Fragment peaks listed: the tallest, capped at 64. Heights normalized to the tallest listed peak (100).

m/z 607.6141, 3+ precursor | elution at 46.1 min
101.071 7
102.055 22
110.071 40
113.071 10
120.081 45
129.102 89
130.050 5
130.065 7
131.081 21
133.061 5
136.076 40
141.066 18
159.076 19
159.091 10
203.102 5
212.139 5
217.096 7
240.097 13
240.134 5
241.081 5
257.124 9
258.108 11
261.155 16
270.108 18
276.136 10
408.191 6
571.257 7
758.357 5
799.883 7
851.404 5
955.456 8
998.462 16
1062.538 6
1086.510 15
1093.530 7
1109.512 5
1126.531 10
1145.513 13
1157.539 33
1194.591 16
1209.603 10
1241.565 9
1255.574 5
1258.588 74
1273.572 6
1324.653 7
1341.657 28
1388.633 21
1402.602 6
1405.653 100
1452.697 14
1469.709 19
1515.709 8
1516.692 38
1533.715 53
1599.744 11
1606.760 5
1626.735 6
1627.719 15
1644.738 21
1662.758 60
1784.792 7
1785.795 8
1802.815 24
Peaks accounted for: Imm-Q at 101.071 | Imm-E at 102.055 | Imm-F at 120.081 | y2^2 at 131.081 | y1 at 133.061 | Imm-Y at 136.076 | b2-H2O at 141.066 | b2 at 159.076 | internal EQ-H2O at 240.097 | internal EQ at 258.108 | y2 at 261.155 | b3-H2O at 270.108 | internal QF at 276.136 | y3 at 408.191 | y4 at 571.257 | y12-H2O^2 at 758.357 | y7 at 955.456 | y8 at 1086.510 | y9 at 1157.539 | y10-CH4SO at 1194.591 | y10-NH3 at 1241.565 | y10 at 1258.588 | y11-CH4SO at 1341.657 | y11-NH3 at 1388.633 | y11 at 1405.653 | y12-CH4SO at 1469.709 | y12-H2O at 1515.709 | y12-NH3 at 1516.692 | y12 at 1533.715 | y13-H2O at 1644.738 | y13 at 1662.758
Proposed peptide: GTEQFTAMRDLYM(ox)KN
Probability: 0.99
Mods: oxidation on M13
Chemical formula: C77H121N21O26S2
Calculated monoisotopic mass: 1819.8233 Da
Share of listed intensity explained: 66%
Cleavages seen: 11 of 14
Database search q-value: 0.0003
Neutral mass: 1819.820 Da
Order not fixed by the main ion series: G1-T2, R9-L11

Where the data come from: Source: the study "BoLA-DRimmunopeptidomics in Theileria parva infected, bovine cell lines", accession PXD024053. Taxon: Bos taurus. Cell lysis, BoLA-I depletion then BoLA-DR immunoaffinity capture (ILA-21), acid elution, RP-HPLC fractionation with odd/even pooling; nanoLC-MS/MS on PepMap C18, HCD top20 on Orbitrap Fusion Lumos or Q Exactive HF-X. These are peptides measured without any protease digest.